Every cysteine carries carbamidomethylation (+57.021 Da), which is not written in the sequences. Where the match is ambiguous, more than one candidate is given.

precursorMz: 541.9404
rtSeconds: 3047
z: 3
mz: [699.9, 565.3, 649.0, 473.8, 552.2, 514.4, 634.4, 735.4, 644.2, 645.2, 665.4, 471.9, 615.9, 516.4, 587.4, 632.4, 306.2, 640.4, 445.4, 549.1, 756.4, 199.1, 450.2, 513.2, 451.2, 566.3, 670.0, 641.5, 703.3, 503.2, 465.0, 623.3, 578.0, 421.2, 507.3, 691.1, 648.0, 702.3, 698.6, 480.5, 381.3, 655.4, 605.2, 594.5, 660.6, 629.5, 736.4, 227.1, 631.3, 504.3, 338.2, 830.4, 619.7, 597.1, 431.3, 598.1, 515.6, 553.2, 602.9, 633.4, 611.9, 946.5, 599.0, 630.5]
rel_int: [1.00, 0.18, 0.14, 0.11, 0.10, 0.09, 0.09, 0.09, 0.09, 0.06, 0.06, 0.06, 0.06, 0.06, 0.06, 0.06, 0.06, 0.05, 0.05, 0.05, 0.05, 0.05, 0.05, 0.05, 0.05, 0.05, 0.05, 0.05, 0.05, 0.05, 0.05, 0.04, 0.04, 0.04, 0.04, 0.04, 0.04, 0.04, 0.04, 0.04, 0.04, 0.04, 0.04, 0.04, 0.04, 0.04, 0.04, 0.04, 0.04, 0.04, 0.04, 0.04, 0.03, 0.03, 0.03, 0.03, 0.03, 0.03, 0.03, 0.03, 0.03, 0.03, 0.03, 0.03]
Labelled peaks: 338.2 -> y2 +YR, 565.3 -> y4 +NI, 735.4 -> y6 +GI, 450.2 -> b3 +[Formyl]-HFH, 946.5 -> b8, 473.8 -> b8^2+, 644.2 -> b11^2+ +INI, 566.3 -> y4 M+1, 736.4 -> y6 M+1
Best hit: [Formyl]-HFHVPDQGINIYR (confidence 0.55)
Neutral mass: 1622.799 Da

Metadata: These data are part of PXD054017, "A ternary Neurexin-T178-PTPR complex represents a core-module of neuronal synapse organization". Species listed for the study: Mus musculus and Rattus norvegicus. Experimental condition: material: brain membrane fraction; treatment: control IgG affinity purification; method: Orbitrap Elite, CID top10. Proteolytic enzyme: trypsin. The method of fragmentation was CID. Fragments were measured at unit resolution, so match them within 0.5 m/z.